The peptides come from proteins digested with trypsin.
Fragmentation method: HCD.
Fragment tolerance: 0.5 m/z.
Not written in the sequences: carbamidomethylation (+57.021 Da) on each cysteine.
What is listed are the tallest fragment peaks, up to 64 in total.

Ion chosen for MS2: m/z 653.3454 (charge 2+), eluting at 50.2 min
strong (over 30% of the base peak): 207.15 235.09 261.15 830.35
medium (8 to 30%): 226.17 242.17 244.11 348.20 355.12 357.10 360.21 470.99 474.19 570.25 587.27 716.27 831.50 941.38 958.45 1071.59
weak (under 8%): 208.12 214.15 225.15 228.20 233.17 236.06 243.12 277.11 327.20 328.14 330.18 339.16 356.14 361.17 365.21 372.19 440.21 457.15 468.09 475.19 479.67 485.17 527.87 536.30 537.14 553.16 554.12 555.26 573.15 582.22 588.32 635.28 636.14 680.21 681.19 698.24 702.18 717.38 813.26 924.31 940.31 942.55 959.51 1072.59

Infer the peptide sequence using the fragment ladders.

Precursor at m/z 653.3454 and 2+, hence neutral mass 1304.676 Da.

y ladder (C-terminus first), start = water + proton (19.018):
y2 261.15: +242.13 = maybe E + L/I, or K/Q + N; order not shown
y3 360.21: +99.06 = V
y4 474.19: +113.98 = N
y5 587.27: +113.08 = L/I
y6 716.27: +129.00 = E
y7 830.35: +114.08 = N
y8 958.45: +128.10 = K/Q
y9 1071.59: +113.14 = L/I
Step from the final y ion to the whole peptide (MH+): 234.09 = maybe A + Y, or F + S, or H + P, or M(+15.99) + S; order not shown

Starting from a proton (1.007), the b series reads from the N-terminus:
b2 235.09: +234.08 = maybe A + Y, or F + S, or H + P, or M(+15.99) + S; order not shown
b3 348.20: +113.11 = L/I

So far the sequence reads [234.08]L(K/Q)NELNV[242.13], with masses in place of the unread parts. Each L may be isoleucine.

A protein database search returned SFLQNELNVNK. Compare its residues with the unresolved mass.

The gap of 234.08 is SF, calculated 234.100.
The gap of 242.13 is NK, calculated 242.138.
Whole peptide: calculated 1304.672 Da, measured 1304.676.

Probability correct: 99%
Assignments: 207.15 a2, 235.09 b2, 244.11 y2-NH3, 261.15 y2, 330.18 b3-H2O, 348.20 b3, 360.21 y3, 361.17 y3 isotope, 457.15 y4-NH3, 474.19 y4, 475.19 y4 isotope, 536.30 y9++, 570.25 y5-NH3, 573.15 b5-NH3, 587.27 y5, 588.32 y5 isotope, 716.27 y6, 717.38 y6 isotope, 830.35 y7, 831.50 y7 isotope, 941.38 y8-NH3, 942.55 y8-NH3 isotope, 958.45 y8, 959.51 y8 isotope, 1071.59 y9, 1072.59 y9 isotope